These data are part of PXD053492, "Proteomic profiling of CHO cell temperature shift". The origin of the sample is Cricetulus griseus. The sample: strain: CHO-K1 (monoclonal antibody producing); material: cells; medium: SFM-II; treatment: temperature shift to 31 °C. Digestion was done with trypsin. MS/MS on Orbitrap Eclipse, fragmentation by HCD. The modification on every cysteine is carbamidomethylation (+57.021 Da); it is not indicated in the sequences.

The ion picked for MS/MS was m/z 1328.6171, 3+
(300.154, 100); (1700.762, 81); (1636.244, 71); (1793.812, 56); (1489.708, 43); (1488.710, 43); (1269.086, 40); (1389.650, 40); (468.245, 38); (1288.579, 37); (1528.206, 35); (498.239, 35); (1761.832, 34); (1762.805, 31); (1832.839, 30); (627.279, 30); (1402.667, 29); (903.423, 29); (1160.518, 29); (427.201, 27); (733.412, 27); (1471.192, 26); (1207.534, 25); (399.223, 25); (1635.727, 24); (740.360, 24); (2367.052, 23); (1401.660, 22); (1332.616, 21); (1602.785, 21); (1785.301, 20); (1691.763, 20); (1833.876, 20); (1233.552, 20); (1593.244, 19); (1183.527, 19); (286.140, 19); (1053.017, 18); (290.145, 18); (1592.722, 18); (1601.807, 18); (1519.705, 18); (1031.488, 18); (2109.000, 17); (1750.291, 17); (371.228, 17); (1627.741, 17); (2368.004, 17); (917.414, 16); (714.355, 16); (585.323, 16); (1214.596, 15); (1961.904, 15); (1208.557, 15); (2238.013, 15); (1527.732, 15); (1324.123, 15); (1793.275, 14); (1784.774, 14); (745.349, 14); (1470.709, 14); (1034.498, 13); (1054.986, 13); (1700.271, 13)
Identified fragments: 290.145 [y2]; 427.201 [y3]; 498.239 [y4]; 627.279 [y5]; 740.360 [y6]; 903.423 [y7]; 1031.488 [y8]; 1160.518 [y9]; 1288.579 [y10]; 1401.660 [y11]; 1488.710 [y12]; 1601.807 [y13]; 1761.832 [y14]; 1832.839 [y15]; 1183.527 [y19 2+]; 1332.616 [y22 2+]; 1470.709 [y24 2+]; 1527.732 [y25 2+]; 1635.727 [y27 2+]; 1700.271 [y28 2+]; 300.154 [b3]; 399.223 [b4]; 585.323 [b6]; 714.355 [b7]; 1207.534 [b11]; 1519.705 [b14]; 1324.123 [y22-NH3 2+]; 1691.763 [y28-NH3 2+]; 1784.774 [y30-NH3 2+]; 1833.876 [y31-H2O 2+]; 468.245 [b5-H2O]; 371.228 [a4]; 286.140 [internal-GEV]; 1402.667 [y11 isotope]; 1489.708 [y12 isotope]
Proposed peptide: LGEVSVESENYIQAVEEFQACLSLQEQYLEAHDR
Match confidence: 99%
PTMs: only the fixed ones; Calculated monoisotopic mass: 3982.8531 Da; Mass error: -5.9 ppm; Explained intensity: 55%; Protein match: Nuclear autoantigenic sperm protein (Nasp, A0A8C2QDE0); Residues: 530-563; Neutral mass: 3982.829 Da; Order taken from the database: L1-E3, S5-V6, S8-E9, Q13-A14, E16-Q19, D33-R34